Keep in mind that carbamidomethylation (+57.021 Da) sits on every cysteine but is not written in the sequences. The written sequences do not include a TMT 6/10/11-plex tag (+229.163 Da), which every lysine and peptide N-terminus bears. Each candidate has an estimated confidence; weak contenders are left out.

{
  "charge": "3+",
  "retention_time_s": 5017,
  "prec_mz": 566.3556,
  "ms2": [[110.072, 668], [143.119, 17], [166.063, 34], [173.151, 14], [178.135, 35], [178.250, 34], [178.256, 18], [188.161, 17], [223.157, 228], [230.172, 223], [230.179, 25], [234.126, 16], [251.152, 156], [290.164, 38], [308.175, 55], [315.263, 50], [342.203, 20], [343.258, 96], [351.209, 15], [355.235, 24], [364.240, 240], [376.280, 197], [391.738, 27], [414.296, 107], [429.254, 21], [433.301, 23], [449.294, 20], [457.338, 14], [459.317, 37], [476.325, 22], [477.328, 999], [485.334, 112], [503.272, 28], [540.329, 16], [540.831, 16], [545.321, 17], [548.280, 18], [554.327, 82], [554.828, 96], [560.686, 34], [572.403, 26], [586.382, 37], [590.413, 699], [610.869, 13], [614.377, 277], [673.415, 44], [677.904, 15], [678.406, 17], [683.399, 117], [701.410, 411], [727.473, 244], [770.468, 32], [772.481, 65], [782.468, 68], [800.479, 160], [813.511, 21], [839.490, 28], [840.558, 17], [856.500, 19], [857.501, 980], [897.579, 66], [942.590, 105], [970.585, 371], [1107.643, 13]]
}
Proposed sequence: IAAESVGIHITK
Probability correct: 0.99
Mods: only the fixed ones; Precursor error: +9.5 ppm; Intensity explained: 93%; Bond coverage: 11 of 11; From protein: Inner-membrane translocator (Dhaf_4924, B8G0I2); Protein positions: 225-236; Species: Desulfitobacterium hafniense; Neutral mass: 1696.045 Da; Order not shown by the fragments: none
Assigned peaks: 110.072 [Imm-H]; 223.157 [internal IH-CO]; 230.172 [intact tag]; 251.152 [internal IH]; 308.175 [internal GIH]; 315.263 [a1+]; 343.258 [b1+]; 355.235 [y4-H2O++]; 364.240 [y4++]; 376.280 [y1+]; 414.296 [b2+]; 449.294 [y6++]; 457.338 [a3+]; 459.317 [y2-H2O+]; 477.328 [y2+]; 485.334 [b3+]; 545.321 [b9-H2O++]; 554.327 [b9++]; 554.828 [b9++ isotope]; 572.403 [y3-H2O+]; 586.382 [a4+]; 590.413 [y3+]; 610.869 [b10++]; 614.377 [b4+]; 673.415 [a5+]; 677.904 [y11++]; 678.406 [y11++ isotope]; 683.399 [b5-H2O+]; 701.410 [b5+]; 727.473 [y4+]; 772.481 [a6+]; 782.468 [b6-H2O+]; 800.479 [b6+]; 839.490 [b7-H2O+]; 840.558 [y5+]; 857.501 [b7+]; 897.579 [y6+]; 942.590 [a8+]; 970.585 [b8+]; 1107.643 [b9+]

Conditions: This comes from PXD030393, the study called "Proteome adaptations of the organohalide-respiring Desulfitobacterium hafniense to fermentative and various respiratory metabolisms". Organism of origin: Desulfitobacterium hafniense DCB-2. Proteolytic enzyme: trypsin. Measured on Orbitrap Fusion Lumos (HCD).